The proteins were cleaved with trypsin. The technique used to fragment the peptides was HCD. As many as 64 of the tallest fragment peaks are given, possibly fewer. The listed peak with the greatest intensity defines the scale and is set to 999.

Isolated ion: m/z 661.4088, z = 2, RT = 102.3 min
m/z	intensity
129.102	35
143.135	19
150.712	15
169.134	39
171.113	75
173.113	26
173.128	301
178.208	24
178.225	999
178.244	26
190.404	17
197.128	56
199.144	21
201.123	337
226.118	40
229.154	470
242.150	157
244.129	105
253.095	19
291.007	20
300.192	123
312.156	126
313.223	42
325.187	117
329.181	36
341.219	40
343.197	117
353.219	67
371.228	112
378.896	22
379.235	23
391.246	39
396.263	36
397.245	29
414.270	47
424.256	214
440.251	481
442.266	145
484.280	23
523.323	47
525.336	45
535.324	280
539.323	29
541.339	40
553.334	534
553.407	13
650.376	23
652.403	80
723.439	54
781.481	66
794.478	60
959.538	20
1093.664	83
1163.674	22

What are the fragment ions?
- y2+ +PL, 229.154
- y7+, 781.481
- y7++, 391.246
- b2+ +TV, 201.123
- b3+ +V, 300.192
- b4+ +A, 371.228
- b5+ +A, 442.266
- b6+ +V, 541.339
- b11+, 1093.664
- b4-H2O+, 353.219
- b5-H2O+, 424.256
- b6-H2O+, 523.323
- a2+, 173.128
- a5+, 414.270
- p-H2O++, 652.403
- int. VAA, 242.150
- int. PVD, 312.156
- int. VVAA, 341.219
- int. VDK, 343.197
- int. PVDK, 440.251
- int. PVDKL, 553.334

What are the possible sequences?
1. TVVAAVPVDKLPL 0.99